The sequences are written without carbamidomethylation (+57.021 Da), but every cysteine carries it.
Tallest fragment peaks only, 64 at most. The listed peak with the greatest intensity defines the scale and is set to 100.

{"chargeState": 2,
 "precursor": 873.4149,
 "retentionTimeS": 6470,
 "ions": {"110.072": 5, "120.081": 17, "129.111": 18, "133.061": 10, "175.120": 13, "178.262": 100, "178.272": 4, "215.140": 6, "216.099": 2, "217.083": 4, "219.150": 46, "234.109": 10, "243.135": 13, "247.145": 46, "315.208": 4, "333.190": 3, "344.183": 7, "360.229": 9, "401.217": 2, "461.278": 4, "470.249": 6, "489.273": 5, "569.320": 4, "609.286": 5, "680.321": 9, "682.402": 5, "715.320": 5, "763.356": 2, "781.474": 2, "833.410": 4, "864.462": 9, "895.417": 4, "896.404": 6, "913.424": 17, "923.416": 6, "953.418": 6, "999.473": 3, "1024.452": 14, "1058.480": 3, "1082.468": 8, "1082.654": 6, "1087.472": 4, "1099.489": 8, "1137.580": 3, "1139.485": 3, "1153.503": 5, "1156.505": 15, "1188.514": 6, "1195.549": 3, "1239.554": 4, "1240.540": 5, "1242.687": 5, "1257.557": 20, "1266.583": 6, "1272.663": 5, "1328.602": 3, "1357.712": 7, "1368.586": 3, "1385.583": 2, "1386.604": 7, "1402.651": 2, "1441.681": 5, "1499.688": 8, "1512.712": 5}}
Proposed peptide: FVLETGGEPTHCLATN
Est. probability: 99%
Explained intensity: 58%; Measured neutral mass: 1744.815 Da; Stretches of unproven order: F1-V2, G7-E8, P9-T10, H11-C12
Ions assigned: 110.07 [imm(H)] | 120.08 [imm(F)] | 133.06 [y1] | 215.14 [internal LE-28] | 216.10 [y2-18] | 217.08 [y2-17] | 219.15 [a2] | 234.11 [y2] | 243.14 [internal LE] | 247.15 [b2] | 344.18 [internal LET] | 360.23 [b3] | 461.28 [a4] | 489.27 [b4] | 609.29 [internal PTHCL] | 680.32 [internal PTHCLA] | 715.32 [y6] | 833.41 [b8] | 895.42 [y8-18] | 896.40 [y8-17] | 913.42 [y8] | 1024.45 [y9-18] | 1082.47 [y10-17] | 1099.49 [y10] | 1139.49 [y11-17] | 1156.51 [y11] | 1239.55 [y12-18] | 1240.54 [y12-17] | 1257.56 [y12] | 1328.60 [b12] | 1368.59 [y13-18] | 1386.60 [y13] | 1441.68 [b13] | 1499.69 [y14] | 1512.71 [b14]

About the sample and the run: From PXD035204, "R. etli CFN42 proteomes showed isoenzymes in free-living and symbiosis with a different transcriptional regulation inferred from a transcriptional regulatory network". The material is from Rhizobium etli CFN 42. Sample details: strain: CFN42; material: bacteroids from root nodules; setting: symbiosis with Phaseolus vulgaris; time: 18 days post-inoculation. Proteolysis was carried out with trypsin. Spectra were recorded on LTQ using HCD fragmentation.